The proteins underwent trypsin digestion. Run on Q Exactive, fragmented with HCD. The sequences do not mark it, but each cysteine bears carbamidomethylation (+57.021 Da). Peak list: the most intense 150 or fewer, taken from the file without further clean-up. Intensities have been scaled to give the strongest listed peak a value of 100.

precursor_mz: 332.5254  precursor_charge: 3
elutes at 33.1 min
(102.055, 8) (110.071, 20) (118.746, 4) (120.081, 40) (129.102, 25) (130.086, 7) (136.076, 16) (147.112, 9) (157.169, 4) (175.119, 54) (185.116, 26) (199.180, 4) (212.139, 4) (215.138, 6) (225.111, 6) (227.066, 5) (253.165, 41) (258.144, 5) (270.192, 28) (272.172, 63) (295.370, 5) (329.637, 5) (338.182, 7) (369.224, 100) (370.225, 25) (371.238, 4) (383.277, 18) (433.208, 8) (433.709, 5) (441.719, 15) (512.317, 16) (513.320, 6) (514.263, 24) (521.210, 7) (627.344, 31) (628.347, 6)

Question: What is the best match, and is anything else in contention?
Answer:
1. IRIEDPPR: 99%

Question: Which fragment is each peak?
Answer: [(102.06, "E immonium"), (175.12, "y1"), (185.12, "y3(2+)"), (253.17, "b2-NH3"), (270.19, "b2"), (272.17, "y2"), (369.22, "y3"), (370.23, "y3 M+1"), (383.28, "b3"), (512.32, "b4"), (513.32, "b4 M+1"), (514.26, "internal RIED"), (627.34, "b5"), (628.35, "b5 M+1")]

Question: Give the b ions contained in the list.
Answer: b2, b3, b4 and b5.

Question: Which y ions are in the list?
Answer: y1, y2 and y3.

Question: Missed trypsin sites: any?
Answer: 1 skipped, after R2.

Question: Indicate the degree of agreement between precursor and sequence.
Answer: Error -1.6 ppm vs. calculated m/z 332.5259.